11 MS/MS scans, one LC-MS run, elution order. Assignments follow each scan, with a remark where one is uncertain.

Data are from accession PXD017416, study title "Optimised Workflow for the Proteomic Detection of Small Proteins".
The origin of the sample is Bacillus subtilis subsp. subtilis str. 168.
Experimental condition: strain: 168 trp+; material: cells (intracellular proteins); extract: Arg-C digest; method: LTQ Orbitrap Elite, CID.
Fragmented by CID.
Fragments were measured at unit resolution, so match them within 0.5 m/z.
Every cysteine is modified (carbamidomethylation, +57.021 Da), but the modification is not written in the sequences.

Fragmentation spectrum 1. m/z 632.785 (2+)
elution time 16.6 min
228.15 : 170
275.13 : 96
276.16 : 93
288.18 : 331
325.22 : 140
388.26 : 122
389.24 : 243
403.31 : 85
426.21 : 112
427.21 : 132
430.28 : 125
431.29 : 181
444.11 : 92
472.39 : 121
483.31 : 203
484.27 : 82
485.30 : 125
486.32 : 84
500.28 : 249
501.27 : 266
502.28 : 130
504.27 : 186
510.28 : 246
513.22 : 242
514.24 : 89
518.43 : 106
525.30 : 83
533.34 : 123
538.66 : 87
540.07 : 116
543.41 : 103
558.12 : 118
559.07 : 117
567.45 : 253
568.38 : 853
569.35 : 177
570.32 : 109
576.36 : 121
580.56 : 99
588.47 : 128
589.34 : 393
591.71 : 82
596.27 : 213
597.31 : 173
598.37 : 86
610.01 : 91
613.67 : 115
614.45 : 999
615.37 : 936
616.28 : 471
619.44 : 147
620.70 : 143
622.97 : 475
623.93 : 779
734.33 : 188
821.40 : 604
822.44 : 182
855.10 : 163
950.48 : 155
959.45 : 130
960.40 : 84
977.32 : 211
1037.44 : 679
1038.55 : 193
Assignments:
- y2, 288.18
- y3, 403.31
- y4, 504.27
- y5, 619.44
- y6, 734.33
- y7, 821.40
- y8, 950.48
- y9, 1037.44
- y10(2+), 576.36
- b2, 228.15
- b4, 444.11
- b9, 977.32
- b4-18, 426.21
- b4-17, 427.21
- b5-18, 513.22
- b9-18, 959.45
- parent-18(2+), 623.93
- y7 isotope, 822.44
- b9-18 isotope, 960.40
- y9 isotope, 1038.55
Possible sequences:
#1 LNSQ[Deamidated]SDDTDIR | 0.98

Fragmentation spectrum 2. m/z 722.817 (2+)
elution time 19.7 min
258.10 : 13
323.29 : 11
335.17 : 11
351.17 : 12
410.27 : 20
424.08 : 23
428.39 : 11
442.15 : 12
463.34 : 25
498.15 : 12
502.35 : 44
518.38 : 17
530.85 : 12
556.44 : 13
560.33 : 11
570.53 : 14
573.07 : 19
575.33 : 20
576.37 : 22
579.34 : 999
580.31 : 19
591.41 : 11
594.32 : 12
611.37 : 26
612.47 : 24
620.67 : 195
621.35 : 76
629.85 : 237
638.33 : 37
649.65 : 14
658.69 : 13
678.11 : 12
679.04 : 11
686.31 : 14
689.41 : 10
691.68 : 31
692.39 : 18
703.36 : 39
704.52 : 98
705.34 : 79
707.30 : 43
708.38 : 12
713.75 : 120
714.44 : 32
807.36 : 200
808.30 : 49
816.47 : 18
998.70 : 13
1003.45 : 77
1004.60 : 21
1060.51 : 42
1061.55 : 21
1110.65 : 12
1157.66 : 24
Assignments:
- y4, 463.34
- y7, 807.36
- y9, 1003.45
- y9(2+), 502.35
- y10, 1060.51
- y11, 1157.66
- y11(2+), 579.34
- y12(2+), 629.85
- b7, 638.33
- y6-17, 703.36
- y12-18(2+), 620.67
- b5-18, 424.08
- b8-18, 707.30
- parent-18(2+), 713.75
- b8-18 isotope, 708.38
- y7 isotope, 808.30
- y9 isotope, 1004.60
- y10 isotope, 1061.55
Possible sequences:
#1 ADTPGPVSPCGACR | 0.99

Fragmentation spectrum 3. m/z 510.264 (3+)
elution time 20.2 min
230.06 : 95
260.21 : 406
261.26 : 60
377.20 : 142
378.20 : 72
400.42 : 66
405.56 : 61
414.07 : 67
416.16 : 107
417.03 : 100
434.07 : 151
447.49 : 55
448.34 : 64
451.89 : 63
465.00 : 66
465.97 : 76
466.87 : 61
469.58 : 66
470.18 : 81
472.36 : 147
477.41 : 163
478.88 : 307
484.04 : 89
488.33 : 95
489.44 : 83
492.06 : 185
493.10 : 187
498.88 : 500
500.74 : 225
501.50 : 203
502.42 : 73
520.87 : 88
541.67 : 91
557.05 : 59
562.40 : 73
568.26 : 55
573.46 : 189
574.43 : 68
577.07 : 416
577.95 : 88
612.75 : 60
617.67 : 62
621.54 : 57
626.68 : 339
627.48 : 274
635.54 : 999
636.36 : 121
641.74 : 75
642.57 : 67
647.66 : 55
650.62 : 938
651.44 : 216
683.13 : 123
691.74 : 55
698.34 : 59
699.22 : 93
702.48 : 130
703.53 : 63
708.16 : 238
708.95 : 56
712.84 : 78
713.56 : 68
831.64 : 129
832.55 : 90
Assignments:
- y2, 260.21
- y5, 573.46
- y6, 702.48
- y8(2+), 477.41
- y9(2+), 541.67
- y10(2+), 577.07
- y11(2+), 650.62
- y11(3+), 434.07
- y12(2+), 708.16
- b2, 230.06
- b3, 377.20
- b4, 448.34
- b8(2+), 478.88
- b11(2+), 635.54
- b12-18(2+), 683.13
- y5 isotope, 574.43
- y6 isotope, 703.53
Possible sequences:
#1 NDFAKNHEALEIK | 0.99

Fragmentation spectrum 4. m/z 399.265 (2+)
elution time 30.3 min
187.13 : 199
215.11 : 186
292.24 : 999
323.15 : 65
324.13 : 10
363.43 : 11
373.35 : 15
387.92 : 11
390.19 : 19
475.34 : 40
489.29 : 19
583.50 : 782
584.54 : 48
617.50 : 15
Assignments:
- y3, 373.35
- y5, 583.50
- y5(2+), 292.24
- b2, 215.11
- a2, 187.13
- y5 isotope, 584.54
Possible sequences:
#1 TLPLVVR | 0.60
#2 none of these | 0.40

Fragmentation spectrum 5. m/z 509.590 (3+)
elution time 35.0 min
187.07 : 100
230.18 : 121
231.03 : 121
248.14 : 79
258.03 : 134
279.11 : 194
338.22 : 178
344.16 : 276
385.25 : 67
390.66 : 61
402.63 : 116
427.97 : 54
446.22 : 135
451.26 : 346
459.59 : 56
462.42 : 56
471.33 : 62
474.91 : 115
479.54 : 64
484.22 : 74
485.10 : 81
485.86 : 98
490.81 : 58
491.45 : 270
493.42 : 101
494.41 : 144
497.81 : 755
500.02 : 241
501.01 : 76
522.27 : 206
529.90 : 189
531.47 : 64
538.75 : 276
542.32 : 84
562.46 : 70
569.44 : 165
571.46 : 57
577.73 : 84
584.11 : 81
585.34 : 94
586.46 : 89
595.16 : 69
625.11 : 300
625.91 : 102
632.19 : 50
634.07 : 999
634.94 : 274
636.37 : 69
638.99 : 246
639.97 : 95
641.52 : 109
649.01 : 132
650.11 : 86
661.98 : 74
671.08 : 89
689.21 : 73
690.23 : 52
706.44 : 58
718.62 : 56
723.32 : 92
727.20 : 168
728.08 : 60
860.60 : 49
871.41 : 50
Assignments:
- y2, 338.22
- y3, 451.26
- y4, 522.27
- y5, 636.37
- y6, 723.32
- y8(2+), 493.42
- y11(2+), 671.08
- b2, 187.07
- b5, 542.32
- b6, 689.21
- b7(2+), 402.63
- b8(2+), 446.22
- b10(2+), 538.75
- b9-18(2+), 494.41
- b10-18(2+), 529.90
Possible sequences:
#1 DAKLNFDSNALYR | 0.99

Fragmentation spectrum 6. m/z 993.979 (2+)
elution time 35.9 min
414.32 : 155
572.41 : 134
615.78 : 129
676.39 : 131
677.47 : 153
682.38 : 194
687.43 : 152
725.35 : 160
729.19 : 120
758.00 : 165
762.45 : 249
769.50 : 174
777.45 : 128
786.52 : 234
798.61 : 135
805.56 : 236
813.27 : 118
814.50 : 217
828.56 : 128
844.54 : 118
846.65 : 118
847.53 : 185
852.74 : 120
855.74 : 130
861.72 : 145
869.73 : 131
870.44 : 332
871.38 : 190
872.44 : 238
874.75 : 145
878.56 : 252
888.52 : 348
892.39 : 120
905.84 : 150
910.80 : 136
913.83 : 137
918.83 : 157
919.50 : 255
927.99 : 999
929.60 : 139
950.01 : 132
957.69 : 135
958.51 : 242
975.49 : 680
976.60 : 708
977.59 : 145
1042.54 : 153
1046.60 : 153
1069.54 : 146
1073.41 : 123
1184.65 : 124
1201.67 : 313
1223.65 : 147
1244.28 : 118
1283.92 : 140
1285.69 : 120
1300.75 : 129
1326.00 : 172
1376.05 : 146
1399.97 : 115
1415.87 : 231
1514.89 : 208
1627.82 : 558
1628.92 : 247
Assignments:
- y10, 1201.67
- y11, 1300.75
- y12, 1415.87
- y13, 1514.89
- y14, 1628.92
- b5, 572.41
- b6, 687.43
- b7, 786.52
- b9, 1042.54
- b11, 1285.69
- b14, 1627.82
- b15(2+), 878.56
- b16(2+), 927.99
- y10-17, 1184.65
- b7-17, 769.50
- y13(2+) or b13(2+), 758.00
- y7-17 or b14(2+), 814.50
Possible sequences:
#1 MNINVDVKQNENDIQVN | 0.99

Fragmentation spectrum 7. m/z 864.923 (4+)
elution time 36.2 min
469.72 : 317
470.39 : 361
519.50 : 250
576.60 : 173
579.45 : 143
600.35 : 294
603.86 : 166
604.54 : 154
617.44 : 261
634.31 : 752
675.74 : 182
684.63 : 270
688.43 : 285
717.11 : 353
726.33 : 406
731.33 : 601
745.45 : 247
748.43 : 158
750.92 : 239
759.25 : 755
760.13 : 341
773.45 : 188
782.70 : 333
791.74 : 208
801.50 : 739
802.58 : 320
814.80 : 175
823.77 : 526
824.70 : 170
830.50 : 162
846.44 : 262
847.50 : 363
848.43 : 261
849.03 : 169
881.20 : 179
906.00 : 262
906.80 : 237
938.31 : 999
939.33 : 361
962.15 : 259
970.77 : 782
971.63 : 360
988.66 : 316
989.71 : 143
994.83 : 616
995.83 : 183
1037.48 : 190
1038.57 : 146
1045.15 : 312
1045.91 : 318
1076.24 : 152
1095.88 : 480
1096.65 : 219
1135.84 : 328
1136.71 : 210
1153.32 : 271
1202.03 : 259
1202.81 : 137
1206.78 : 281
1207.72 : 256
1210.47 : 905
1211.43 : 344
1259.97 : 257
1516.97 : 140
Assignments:
- y6, 617.44
- y7, 745.45
- y10, 988.66
- y11, 1135.84
- y12, 1206.78
- y12(2+), 603.86
- y19(2+), 994.83
- y20(2+), 1045.91
- y21(2+), 1095.88
- y21(3+), 731.33
- y23(2+), 1210.47
- b6, 688.43
- b7, 801.50
- b8(2+), 469.72
- b9(2+), 519.50
- b10(2+), 576.60
- b12(2+), 684.63
- b14(2+), 791.74
- b16(2+), 906.00
- b17(2+), 970.77
- y6-17, 600.35
- y16(2+) or b22(3+), 823.77
- y18(2+) or b8, 938.31
- b7 isotope, 802.58
- y10 isotope, 989.71
- y11 isotope, 1136.71
- y12 isotope, 1207.72
Possible sequences:
#1 RIETGMIHVNDTTINDEPN[Deamidated]VAFGGEKQSGLGR | 0.45
#2 RIETGMIHVN[Deamidated]DTTINDEPNVAFGGEKQSGLGR | 0.25
#3 RIETGMIHVNDTTIN[Deamidated]DEPNVAFGGEKQSGLGR | 0.05
#4 none of these | 0.25

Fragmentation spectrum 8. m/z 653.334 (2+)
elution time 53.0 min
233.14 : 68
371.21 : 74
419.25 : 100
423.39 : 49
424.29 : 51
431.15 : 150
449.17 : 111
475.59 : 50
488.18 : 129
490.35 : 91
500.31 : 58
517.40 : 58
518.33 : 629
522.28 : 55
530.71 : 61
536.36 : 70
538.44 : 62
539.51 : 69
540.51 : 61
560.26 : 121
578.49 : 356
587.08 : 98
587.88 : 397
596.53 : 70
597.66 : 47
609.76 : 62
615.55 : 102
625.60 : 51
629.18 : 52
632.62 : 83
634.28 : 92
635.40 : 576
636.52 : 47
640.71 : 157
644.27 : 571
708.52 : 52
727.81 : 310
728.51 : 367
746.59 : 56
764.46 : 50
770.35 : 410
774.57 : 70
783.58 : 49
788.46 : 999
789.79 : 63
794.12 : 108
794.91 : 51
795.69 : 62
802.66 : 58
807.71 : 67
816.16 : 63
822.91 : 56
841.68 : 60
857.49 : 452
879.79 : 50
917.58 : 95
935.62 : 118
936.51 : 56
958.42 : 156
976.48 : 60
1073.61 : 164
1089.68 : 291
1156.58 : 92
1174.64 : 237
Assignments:
- y2, 233.14
- y4, 449.17
- y5, 578.49
- y7, 788.46
- y8, 935.62
- b4, 371.21
- b5, 518.33
- b7, 728.51
- b8, 857.49
- b9, 958.42
- b10, 1073.61
- b11, 1174.64
- y5-18, 560.26
- y8-18, 917.58
- y10-18, 1089.68
- b5-18, 500.31
- b11-18, 1156.58
- a5, 490.35
- parent-18(2+), 644.27
- y8 isotope, 936.51
Possible sequences:
#1 VVGDFPIETDTL | 0.99

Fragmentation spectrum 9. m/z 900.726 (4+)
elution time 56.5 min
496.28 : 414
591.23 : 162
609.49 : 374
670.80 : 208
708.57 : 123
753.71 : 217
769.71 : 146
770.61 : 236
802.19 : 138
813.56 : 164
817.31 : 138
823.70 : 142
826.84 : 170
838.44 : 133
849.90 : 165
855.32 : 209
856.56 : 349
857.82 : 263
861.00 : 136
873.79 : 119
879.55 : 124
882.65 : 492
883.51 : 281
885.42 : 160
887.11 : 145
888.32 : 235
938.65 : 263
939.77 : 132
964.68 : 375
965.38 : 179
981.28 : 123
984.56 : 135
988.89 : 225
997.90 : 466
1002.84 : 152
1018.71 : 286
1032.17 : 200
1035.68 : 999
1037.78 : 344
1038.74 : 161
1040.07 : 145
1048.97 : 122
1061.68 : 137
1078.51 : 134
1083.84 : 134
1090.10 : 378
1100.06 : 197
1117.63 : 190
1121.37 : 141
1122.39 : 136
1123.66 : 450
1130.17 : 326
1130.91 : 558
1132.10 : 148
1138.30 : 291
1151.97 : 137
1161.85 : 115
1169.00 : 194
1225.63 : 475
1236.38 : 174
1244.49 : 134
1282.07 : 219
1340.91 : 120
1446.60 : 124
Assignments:
- y4, 496.28
- y5, 609.49
- y6, 708.57
- y7, 823.70
- y8, 938.65
- y9, 1037.78
- y20(2+), 1130.91
- y31(3+), 1138.30
- b8, 856.56
- b9, 984.56
- b13, 1340.91
- b16(2+), 826.84
- b23(2+), 1225.63
- b29(3+), 1035.68
- b30(3+), 1090.10
- b8-18, 838.44
- y8 isotope, 939.77
- y9 isotope, 1038.74
Possible sequences:
#1 TSNDEPLVKGADIPVDITDQ[Deamidated]KVILVDDVLYTGR | 0.40
#2 TSNDEPLVKGADIPVDITDQKVILVDDVLYTGR with an M+1 precursor | 0.15
#3 none of these | 0.45

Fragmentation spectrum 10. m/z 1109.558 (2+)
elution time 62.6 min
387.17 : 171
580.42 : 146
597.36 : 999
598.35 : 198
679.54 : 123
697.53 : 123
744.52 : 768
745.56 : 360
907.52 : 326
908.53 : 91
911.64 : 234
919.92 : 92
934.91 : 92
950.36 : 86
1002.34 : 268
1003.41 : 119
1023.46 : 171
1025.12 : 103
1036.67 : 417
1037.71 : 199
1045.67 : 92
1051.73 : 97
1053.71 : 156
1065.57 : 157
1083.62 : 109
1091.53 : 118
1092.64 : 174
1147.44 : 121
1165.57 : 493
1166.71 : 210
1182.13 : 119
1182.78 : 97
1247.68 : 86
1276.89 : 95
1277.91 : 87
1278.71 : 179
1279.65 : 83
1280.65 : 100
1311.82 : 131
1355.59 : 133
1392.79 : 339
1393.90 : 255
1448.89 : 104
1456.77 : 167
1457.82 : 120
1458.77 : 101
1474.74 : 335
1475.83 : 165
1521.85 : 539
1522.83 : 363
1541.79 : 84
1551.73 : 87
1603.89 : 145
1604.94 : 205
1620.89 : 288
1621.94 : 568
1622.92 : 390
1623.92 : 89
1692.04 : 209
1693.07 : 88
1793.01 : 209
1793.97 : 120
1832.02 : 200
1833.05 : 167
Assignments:
- y3, 387.17
- y5, 597.36
- y6, 744.52
- y7, 907.52
- y8, 1036.67
- y9, 1165.57
- y10, 1278.71
- y11, 1392.79
- y12, 1521.85
- y13, 1620.89
- y14, 1692.04
- y15, 1793.01
- y17(2+), 1002.34
- y18(2+), 1045.67
- b8, 697.53
- b11, 1053.71
- b12, 1182.78
- b13, 1311.82
- b14, 1474.74
- b15, 1621.94
- b17, 1832.02
- b8-18, 679.54
- b14-18, 1456.77
- b15-17, 1604.94
- b7-18 or y5-17, 580.42
- b15-18 or y13-17, 1603.89
- y6 isotope, 745.56
- y7 isotope, 908.53
- y8 isotope, 1037.71
- y9 isotope, 1166.71
- y10 isotope, 1279.65
- y11 isotope, 1393.90
- b14 isotope, 1475.83
- y12 isotope, 1522.83
- b15 isotope, 1622.92
- y14 isotope, 1693.07
- y15 isotope, 1793.97
- b17 isotope, 1833.05
Possible sequences:
#1 AGSPITAVENIEEYFPLPDR | 0.99

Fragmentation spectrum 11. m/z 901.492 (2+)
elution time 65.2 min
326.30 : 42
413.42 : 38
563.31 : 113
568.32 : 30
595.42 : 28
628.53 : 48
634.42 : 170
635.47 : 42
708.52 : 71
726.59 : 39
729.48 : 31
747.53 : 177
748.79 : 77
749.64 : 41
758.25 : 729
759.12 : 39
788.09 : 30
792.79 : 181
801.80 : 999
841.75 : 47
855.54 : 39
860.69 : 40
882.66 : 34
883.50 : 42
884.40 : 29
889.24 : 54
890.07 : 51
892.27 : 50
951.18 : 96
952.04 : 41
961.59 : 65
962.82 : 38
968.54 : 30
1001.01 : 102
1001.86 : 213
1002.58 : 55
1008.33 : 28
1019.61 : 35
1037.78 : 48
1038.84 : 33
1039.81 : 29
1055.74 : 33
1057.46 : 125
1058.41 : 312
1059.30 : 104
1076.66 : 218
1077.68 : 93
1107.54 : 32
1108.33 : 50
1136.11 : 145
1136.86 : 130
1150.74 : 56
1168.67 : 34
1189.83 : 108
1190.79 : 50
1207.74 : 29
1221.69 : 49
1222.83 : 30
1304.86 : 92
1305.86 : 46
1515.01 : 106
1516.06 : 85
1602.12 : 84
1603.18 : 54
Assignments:
- y5, 563.31
- y6, 634.42
- y7, 747.53
- y8, 860.69
- y9, 961.59
- y10, 1076.66
- y11, 1189.83
- y12, 1304.86
- y14, 1515.01
- y14(2+), 758.25
- y15, 1602.12
- y15(2+), 801.80
- b7, 726.59
- b10, 1055.74
- b11, 1168.67
- y7-18, 729.48
- y15-18(2+), 792.79
- b7-18, 708.52
- b10-18, 1037.78
- b11-18, 1150.74
- b12-18, 1221.69
- y6 isotope, 635.47
- b10-18 isotope, 1038.84
- y10 isotope, 1077.68
- y11 isotope, 1190.79
- b12-18 isotope, 1222.83
- y12 isotope, 1305.86
- y14 isotope, 1516.06
- y15 isotope, 1603.18
Possible sequences:
#1 TVSPLDIDTIIASVEKT | 0.99